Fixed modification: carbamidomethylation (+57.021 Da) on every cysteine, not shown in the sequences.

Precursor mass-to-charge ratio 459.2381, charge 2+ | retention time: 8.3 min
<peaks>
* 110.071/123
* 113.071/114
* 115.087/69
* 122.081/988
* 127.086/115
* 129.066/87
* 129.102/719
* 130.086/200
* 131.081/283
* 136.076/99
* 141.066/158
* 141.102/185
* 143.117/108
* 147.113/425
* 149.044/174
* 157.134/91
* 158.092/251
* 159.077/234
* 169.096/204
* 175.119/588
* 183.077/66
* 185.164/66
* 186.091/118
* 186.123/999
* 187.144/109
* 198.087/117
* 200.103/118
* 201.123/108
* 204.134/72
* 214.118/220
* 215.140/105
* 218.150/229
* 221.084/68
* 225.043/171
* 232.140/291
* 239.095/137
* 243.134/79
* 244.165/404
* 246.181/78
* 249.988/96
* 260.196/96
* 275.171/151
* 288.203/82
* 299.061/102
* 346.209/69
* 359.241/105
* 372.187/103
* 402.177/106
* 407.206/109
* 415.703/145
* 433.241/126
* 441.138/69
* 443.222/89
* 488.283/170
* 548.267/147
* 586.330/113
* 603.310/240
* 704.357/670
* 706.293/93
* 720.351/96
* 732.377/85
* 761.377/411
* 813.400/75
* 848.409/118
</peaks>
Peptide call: NVGVDSAGAK [99%]
Formula: C37H64N12O15; Calculated monoisotopic mass: 916.4614 Da; Mass error: +0.3 ppm; Intensity explained: 34%; Bond coverage: 7 of 9; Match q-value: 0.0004; Precursor neutral mass: 916.462 Da; Residues the ladder does not order: N1-V2, G3-V4
Fragment matches:
129.102	y1-H2O+
130.086	y1-NH3+
147.113	y1+
186.123	a2+
200.103	internal AGA
201.123	y2-NH3+
214.118	b2+
218.150	y2+
275.171	y3+
346.209	y4+
433.241	y5+
548.267	y6+
704.357	y8+
Another precursor seems to contribute: ASGTDEAIR, 2+, precursor 460.23. Ions: b2+ 159.077, y1+ 175.119, y2+ 288.203, y3+ 359.241, y4+ 488.283, y5+ 603.310, y7+ 761.377, y8+ 848.409

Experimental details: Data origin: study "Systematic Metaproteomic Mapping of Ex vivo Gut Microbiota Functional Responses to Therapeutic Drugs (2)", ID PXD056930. Sample conditions: organism: human gut metagenome; material: feces (ex vivo cultured gut microbiota). The protease here was trypsin. The instrument in this experiment was Orbitrap Exploris 480; ions were fragmented by HCD.